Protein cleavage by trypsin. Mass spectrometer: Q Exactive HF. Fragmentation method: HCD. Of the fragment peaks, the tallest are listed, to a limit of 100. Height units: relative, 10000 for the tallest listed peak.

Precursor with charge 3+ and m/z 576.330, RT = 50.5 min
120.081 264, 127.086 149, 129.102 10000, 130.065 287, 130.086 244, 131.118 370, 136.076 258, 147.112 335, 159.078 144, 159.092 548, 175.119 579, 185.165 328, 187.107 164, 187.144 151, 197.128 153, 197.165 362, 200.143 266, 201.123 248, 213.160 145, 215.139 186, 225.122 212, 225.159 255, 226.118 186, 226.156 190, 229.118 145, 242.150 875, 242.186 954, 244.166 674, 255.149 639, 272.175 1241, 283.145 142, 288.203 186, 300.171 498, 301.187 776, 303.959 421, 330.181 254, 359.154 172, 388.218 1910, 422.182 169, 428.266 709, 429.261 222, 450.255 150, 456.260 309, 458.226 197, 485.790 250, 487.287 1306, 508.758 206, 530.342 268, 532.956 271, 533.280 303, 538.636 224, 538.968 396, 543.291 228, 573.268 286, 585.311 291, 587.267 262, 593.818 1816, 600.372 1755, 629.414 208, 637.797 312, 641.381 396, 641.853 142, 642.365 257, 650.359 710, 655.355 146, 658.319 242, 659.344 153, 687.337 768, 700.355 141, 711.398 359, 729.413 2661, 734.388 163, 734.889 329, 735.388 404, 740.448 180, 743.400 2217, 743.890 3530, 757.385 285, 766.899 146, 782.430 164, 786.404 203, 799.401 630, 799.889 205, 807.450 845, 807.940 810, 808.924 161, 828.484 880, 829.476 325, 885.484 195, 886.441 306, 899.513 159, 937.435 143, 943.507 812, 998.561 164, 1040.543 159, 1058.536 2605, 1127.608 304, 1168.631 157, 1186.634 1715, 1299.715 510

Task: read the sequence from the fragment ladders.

The precursor appears at m/z 576.330 with charge 3+; its neutral mass is 1725.968 Da.

From the C-terminus, the y series, with water plus one proton (19.018) as its origin:
y1 147.112: +128.094 = K
y2 244.166: +97.054 = P
y3 301.187: +57.021 = G
y4 388.218: +87.031 = S
y5 487.287: +99.069 = V
y6 600.372: +113.085 = L/I
y7 729.413: +129.041 = E
y8 828.484: +99.071 = V
y9 943.507: +115.023 = D
y10 1058.536: +115.029 = D
y11 1186.634: +128.098 = K
y12 1299.715: +113.081 = L/I
From: last y ion; to: whole peptide (MH+); difference: 427.26 = a gap, not read here

Starting from a proton (1.007), the b series reads from the N-terminus:
b2 242.186: +241.179 = a gap consistent with K + L/I
b3 428.266: +186.080 = W
b ion 998.561: +570.295 = a gap, not read here
b ion 1127.608: +129.047 = E

That gives [241.179 Da]WLKDDVELVSGPK; these steps do not settle the rest. Each L may be isoleucine.

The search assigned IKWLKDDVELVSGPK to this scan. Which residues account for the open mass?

Gap 241.179 -> IK (241.179)
Whole peptide: calculated 1725.967 Da, measured 1725.968.

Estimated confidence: confident, 99%
Annotated peaks: 129.102: y1-H2O; 729.413: y7; 1058.536: y10; 743.400: y13²⁺; 388.218: y4; 593.818: y11²⁺; 600.372: y6; 1186.634: y11; 487.287: y5; 272.175: int(WL-CO); 242.186: b2; 828.484: y8; 807.450: y14²⁺; 943.507: y9; 301.187: y3; 650.359: y12²⁺; 428.266: b3; 244.166: y2; 159.092: W immonium; 1299.715: y12; 300.171: int(WL); 735.388: y13-NH3²⁺ 13C; 538.968: y14³⁺ 13C; 711.398: y7-H2O; 147.112: y1; 734.889: y13-NH3²⁺; 185.165: int(LV-CO); 1127.608: b9; 585.311: y11-NH3²⁺; 225.159: b2-NH3; 201.123: int(VE-CO); 130.086: y1-NH3; 543.291: int(WLKD); 538.636: y14³⁺; 458.226: int(KDDV); 226.156: y2-H2O; 359.154: int(KDD); 782.430: b14-NH3²⁺; 998.561: b8; 187.107: int(VS); 734.388: y13-H2O²⁺; 1168.631: y11-H2O; 450.255: b7²⁺; 213.160: int(LV); 229.118: int(VE); 641.853: y12-NH3²⁺